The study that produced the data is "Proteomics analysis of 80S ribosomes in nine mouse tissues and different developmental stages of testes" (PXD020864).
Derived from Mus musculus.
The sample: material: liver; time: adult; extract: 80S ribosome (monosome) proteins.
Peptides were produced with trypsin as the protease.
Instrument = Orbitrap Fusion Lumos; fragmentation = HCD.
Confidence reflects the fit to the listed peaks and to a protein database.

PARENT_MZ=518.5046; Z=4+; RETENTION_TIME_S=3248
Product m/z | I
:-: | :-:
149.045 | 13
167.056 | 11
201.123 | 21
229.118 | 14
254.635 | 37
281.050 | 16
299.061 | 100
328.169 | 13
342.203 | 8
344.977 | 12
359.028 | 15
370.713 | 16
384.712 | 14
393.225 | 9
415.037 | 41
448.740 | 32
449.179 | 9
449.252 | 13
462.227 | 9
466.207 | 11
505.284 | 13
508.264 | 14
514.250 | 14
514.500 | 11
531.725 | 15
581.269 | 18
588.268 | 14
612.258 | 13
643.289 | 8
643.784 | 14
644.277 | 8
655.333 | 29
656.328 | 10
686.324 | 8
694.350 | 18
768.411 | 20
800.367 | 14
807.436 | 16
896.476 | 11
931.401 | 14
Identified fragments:
462.227  y4
686.324  y6 +SH
800.367  y7 +N
931.401  y8 +M
466.207  y8++
531.725  y9++ +M
588.268  y10++ +L
508.264  b4
254.635  b4++
655.333  b5 +F
328.169  b5++
768.411  b6 +L
384.712  b6++
896.476  b7 +Q
448.740  b7++
505.284  b8++ +L
643.289  y11-H2O++
643.784  y11-NH3++
514.250  precursor-NH3++++
514.500  precursor-NH3++++ M+1
First choice: HRVDFLQLMMNSHNNSK (99%)
PTMs: none
Chemical formula: C87H139N29O26S2
Precursor error: +0.3 ppm
Intensity explained: 45%
Backbone bonds with an ion: 9 of 16
Neutral mass: 2069.989 Da
Residues the ladder does not order: H1-D4, S12-H13, N14-K17